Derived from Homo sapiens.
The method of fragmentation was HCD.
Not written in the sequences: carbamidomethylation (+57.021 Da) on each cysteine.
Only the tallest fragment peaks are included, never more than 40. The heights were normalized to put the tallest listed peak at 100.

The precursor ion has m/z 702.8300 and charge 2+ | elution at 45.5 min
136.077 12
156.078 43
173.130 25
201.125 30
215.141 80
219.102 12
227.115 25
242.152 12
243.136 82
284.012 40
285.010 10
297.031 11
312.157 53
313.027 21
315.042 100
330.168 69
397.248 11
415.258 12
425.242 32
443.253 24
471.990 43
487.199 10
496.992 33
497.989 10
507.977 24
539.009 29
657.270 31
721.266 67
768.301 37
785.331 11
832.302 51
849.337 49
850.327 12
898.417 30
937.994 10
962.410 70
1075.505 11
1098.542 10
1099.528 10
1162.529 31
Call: LESLLQSM(ox)EMAH (80%); or LESLLQSMEM(ox)AH (10%)
The fragments leave the site open.
Source protein: Syntabulin (SYBU, Q9NX95); Organism: Homo sapiens
Peak annotations for the leading candidate: 156.078 is y_1; 173.130 is int SL-CO; 201.125 is int SL; 215.141 is a_2; 227.115 is y_2; 242.152 is int LQ; 243.136 is b_2; 312.157 is b_3-H2O; 330.168 is b_3; 415.258 is a_4; 425.242 is b_4-H2O; 443.253 is b_4; 487.199 is y_4; 657.270 is y_6-CH4SO; 721.266 is y_6; 785.331 is y_7-CH4SO; 832.302 is y_7-NH3; 849.337 is y_7; 898.417 is y_8-CH4SO; 962.410 is y_8; 1075.505 is y_9; 1162.529 is y_10